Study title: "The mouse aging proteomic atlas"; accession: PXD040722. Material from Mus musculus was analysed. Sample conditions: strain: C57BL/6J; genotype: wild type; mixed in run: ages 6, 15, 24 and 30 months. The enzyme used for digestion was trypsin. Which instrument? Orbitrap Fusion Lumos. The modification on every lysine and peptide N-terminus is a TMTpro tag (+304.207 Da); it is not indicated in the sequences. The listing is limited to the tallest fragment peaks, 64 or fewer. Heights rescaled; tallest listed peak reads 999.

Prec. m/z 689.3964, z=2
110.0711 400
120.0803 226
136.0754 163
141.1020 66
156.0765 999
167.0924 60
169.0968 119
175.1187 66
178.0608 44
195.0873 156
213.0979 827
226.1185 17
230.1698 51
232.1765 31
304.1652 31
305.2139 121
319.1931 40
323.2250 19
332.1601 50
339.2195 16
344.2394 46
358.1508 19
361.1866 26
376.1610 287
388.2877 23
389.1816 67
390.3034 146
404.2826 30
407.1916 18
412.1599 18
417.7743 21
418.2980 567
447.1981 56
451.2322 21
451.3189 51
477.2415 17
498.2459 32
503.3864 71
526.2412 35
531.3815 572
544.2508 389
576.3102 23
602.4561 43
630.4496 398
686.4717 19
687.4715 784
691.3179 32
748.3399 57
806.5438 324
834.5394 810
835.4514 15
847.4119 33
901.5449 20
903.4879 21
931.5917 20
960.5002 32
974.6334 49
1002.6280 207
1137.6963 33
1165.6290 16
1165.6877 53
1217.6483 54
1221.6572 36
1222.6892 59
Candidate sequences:
1. LIVGFPAYGH (confidence 0.99)
Chemical formula: C61[13C]7H101N13[15N]2O15
Theoretical neutral mass: 1376.7777 Da
Intensity explained: 90%
Backbone bonds with an ion: 9 of 9
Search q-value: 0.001
Observed mass: 1376.778 Da
Marked peaks: 110.0711 = immonium H, 120.0803 = immonium F, 136.0754 = immonium Y, 141.1020 = int PA-CO, 156.0765 = y1, 169.0968 = int PA, 195.0873 = y2-H2O, 213.0979 = y2, 304.1652 = int VGF, 305.2139 = cleaved tag, 332.1601 = int PAY, 358.1508 = y3-H2O, 376.1610 = y3, 389.1816 = int PAYG, 390.3034 = a1, 418.2980 = b1, 447.1981 = y4, 503.3864 = a2, 531.3815 = b2, 544.2508 = y5, 602.4561 = a3, 630.4496 = b3, 687.4715 = b4, 691.3179 = y6, 748.3399 = y7, 806.5438 = a5, 834.5394 = b5, 847.4119 = y8, 931.5917 = b6, 960.5002 = y9, 974.6334 = a7, 1002.6280 = b7, 1137.6963 = a8, 1165.6877 = b8